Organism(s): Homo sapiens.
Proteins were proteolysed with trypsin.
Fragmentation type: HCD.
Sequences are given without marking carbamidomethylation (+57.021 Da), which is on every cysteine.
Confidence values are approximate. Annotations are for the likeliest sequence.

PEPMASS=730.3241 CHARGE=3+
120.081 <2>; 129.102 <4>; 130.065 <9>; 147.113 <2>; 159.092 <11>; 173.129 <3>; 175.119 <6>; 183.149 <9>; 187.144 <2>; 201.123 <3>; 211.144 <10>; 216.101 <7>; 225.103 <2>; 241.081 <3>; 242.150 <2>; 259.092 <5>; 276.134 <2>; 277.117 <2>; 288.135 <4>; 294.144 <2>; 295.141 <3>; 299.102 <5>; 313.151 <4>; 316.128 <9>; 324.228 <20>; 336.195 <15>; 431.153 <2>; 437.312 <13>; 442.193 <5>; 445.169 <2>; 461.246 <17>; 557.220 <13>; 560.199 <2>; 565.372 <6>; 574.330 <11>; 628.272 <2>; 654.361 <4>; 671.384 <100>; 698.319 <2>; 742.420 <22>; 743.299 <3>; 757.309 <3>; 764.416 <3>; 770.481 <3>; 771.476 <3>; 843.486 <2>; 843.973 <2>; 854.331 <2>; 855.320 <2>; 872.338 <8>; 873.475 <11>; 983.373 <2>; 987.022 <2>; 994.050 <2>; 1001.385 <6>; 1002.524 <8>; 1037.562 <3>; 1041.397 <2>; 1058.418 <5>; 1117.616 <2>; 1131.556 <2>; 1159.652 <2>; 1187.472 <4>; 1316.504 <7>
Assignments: 175.119 (y1), 461.246 (y4), 574.330 (y5), 671.384 (y6), 336.195 (y6(2+)), 742.420 (y7), 1131.556 (y10), 316.128 (b2), 628.272 (b5), 757.309 (b6), 872.338 (b7), 1058.418 (b8), 1187.472 (b9), 1316.504 (b10), 654.361 (y6-NH3), 854.331 (b7-H2O), 855.320 (b7-NH3), 1041.397 (b8-NH3), 288.135 (a2), 173.129 (internal-LS-CO), 183.149 (internal-PL-CO), 201.123 (internal-LS), 211.144 (internal-PL), 241.081 (internal-EE-H2O), 259.092 (internal-EE), 295.141 (internal-PSQ-H2O), 313.151 (internal-PSQ), 431.153 (internal-EDW), 442.193 (internal-EPSQ), 445.169 (internal-WEE), 557.220 (internal-PSQED), 560.199 (internal-EDWE), 743.299 (internal-PSQEDW), 159.092 (Imm-W)
Sequence: WEPSQEDWEEMAPLSQAR - secure
Mass error: -1.2 ppm
Explained intensity: 69%
Cleavages seen: 12 of 17
From protein: Kelch-like protein 33 (KLHL33, A6NCF5)
Location: 295-312
Protein's organism: Homo sapiens